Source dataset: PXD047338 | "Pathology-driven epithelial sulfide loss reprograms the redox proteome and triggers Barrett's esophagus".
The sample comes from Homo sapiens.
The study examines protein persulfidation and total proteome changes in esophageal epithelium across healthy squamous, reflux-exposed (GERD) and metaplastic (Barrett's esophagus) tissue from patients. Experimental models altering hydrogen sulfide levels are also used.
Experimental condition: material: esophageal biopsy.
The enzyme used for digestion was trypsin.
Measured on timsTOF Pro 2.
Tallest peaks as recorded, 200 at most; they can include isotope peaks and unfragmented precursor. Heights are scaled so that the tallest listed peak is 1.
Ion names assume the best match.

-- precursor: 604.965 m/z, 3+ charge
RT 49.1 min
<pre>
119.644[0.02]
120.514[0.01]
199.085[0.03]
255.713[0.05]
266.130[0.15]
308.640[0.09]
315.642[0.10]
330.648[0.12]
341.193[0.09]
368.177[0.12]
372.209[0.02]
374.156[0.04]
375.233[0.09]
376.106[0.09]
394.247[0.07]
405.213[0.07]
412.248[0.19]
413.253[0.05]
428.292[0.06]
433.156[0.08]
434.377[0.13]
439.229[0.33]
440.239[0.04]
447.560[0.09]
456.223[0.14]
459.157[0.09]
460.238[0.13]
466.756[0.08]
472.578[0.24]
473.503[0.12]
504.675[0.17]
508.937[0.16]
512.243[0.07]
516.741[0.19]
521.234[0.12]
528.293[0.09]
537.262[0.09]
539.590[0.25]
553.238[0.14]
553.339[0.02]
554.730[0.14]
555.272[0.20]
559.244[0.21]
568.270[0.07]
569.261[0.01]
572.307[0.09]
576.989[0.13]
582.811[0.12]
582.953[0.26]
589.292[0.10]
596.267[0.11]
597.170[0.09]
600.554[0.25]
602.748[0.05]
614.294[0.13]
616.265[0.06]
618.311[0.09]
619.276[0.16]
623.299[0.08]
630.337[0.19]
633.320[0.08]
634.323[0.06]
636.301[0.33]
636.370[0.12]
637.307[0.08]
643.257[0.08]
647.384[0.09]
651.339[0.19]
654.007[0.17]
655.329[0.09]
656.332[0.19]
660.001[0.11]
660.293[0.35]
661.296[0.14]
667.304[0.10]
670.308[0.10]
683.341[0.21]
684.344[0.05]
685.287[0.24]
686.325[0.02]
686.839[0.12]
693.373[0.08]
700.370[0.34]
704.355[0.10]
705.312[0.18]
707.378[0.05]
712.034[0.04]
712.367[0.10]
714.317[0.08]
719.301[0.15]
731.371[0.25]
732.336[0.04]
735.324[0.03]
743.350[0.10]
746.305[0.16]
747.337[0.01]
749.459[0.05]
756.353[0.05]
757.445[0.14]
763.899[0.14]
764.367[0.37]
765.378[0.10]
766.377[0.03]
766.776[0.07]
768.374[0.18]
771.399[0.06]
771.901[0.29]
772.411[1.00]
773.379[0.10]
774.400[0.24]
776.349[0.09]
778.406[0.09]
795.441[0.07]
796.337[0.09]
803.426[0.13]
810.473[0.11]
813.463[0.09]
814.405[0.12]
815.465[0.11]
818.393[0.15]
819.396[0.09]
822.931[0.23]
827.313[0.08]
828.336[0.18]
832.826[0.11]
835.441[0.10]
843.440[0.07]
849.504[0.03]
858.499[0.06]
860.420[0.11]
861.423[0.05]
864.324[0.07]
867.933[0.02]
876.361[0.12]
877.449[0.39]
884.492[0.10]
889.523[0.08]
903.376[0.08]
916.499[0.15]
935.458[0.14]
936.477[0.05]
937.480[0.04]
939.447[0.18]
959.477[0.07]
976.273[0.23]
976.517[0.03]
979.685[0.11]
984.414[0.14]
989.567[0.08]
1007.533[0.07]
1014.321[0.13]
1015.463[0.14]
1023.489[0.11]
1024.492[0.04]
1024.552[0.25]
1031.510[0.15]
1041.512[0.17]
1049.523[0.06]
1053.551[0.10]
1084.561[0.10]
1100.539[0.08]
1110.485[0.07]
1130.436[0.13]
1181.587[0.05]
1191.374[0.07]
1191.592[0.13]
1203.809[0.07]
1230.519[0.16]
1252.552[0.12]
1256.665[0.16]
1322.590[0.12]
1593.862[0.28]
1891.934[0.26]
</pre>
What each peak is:
y3 +SLR 375.23
y6 +QM(ox)N 764.37
y7 +L 877.45
y7^2+ 439.23
b5 559.24
b6 +T 660.29
b6^2+ 330.65
b7 +L 773.38
b9 +YL 1049.52
b10^2+ +Q 589.29
y5-64 572.31
y5-17 619.28
y6-64 700.37
y6-17 747.34
y7-17 860.42
y8-64 976.52
y8-17 1023.49
y8-17^2+ 512.24
b6-17 643.26
b7-17 756.35
b9-18 1031.51
b6 isotope 661.30
y7-17 isotope 861.42
y8-17 isotope 1024.49
Peptide: DNSKNTLYLQM(ox)NSLR
Estimated confidence: 0.90
Modified residues: oxidation on M11; Molecular formula: C75H125N23O27S; Theoretical neutral mass: 1811.8836 Da; Bonds covered: 7 of 14; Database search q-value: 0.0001; Observed mass: 1811.873 Da